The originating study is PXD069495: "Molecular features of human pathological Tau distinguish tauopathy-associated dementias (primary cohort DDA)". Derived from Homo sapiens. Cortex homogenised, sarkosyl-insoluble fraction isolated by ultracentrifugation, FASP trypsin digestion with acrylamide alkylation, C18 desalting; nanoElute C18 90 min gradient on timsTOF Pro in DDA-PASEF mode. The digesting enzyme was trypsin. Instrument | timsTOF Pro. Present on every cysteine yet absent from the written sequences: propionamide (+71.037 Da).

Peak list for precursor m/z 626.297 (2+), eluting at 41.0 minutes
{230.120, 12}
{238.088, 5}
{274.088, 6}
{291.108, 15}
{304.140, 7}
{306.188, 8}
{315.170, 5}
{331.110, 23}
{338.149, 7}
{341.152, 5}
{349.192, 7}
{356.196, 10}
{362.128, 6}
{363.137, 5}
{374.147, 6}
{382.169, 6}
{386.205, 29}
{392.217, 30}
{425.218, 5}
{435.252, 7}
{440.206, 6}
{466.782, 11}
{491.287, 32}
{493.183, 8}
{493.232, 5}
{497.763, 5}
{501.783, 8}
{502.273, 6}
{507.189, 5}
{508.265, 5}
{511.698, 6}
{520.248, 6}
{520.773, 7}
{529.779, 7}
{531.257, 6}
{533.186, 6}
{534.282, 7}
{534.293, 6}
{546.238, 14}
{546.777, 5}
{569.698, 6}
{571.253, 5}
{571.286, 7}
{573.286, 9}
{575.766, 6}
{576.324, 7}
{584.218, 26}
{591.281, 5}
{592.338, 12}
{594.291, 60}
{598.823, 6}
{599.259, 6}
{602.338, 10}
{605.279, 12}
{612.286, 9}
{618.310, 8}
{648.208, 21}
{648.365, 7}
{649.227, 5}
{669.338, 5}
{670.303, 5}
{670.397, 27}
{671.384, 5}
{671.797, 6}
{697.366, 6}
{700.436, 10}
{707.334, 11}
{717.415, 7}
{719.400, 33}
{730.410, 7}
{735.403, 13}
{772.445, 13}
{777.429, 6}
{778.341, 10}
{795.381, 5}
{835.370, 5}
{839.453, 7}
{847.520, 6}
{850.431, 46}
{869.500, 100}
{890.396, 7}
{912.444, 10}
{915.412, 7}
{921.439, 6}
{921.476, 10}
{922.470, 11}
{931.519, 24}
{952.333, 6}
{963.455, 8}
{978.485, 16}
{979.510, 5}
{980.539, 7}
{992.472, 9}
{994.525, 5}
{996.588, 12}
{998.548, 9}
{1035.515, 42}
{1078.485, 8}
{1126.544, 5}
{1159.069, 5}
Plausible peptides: {"(+27.99)-GMGGAMDLVSSAK": "85%"}
Modifications: formylation on the N-terminus | Chemical formula: C50H86N14O19S2 | Bonds covered: 8 of 12 | Taxon: Homo sapiens | Precursor neutral mass: 1250.579 Da | Order not shown by the fragments: G1-M2, S10-K13
Peak annotations: 274.088 = b(3), 331.110 = b(4), 392.217 = y(4), 491.287 = y(5), 533.186 = b(6), 648.208 = b(7), 719.400 = y(7), 850.431 = y(8), 921.476 = y(9), 978.485 = y(10), 1035.515 = y(11)